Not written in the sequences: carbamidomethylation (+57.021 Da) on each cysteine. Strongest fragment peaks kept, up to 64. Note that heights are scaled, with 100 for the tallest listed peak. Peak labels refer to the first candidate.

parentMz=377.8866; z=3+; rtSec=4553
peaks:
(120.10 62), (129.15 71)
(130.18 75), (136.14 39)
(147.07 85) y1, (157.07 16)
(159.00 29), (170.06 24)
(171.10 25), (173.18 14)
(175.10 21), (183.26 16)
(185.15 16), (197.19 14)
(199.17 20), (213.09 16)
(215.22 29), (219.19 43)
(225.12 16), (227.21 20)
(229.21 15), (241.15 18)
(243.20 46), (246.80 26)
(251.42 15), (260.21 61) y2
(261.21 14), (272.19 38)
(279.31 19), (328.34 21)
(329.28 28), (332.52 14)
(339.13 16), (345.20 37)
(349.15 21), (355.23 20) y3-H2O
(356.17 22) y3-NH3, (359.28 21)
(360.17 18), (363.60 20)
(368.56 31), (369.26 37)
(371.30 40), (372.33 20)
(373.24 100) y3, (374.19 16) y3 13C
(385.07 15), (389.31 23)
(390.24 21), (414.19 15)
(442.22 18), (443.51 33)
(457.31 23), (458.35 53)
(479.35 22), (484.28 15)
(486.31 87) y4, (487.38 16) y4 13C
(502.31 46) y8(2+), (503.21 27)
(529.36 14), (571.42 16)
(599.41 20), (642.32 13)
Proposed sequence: KEEVCLLLK
ID confidence: very likely
Formula: C50H90N12O15S
Calculated mass: 1130.6369 Da
Mass error: +0.9 ppm
Cleavages seen: 5 of 8
From protein: Protein SLX4IP (SLX4IP, Q5VYV7)
Stretches of unproven order: E2-C5

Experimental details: Biological source: Homo sapiens. Neuron-derived exosomes were immunocaptured with an L1CAM antibody from the plasma of Parkinson disease patients to set up a rapid characterization workflow. Label-free LC-MS/MS was used to check the reproducibility of the enrichment (replicate enrichments) and to profile the exosome proteins of individual Parkinson disease patients. Sample conditions: material: neuron-derived exosomes from blood plasma; extract: L1CAM immunocapture, S-trap tryptic digest. Proteolytic enzyme: trypsin. Instrument: Orbitrap Fusion, HCD. Fragment tolerance: 0.5 m/z.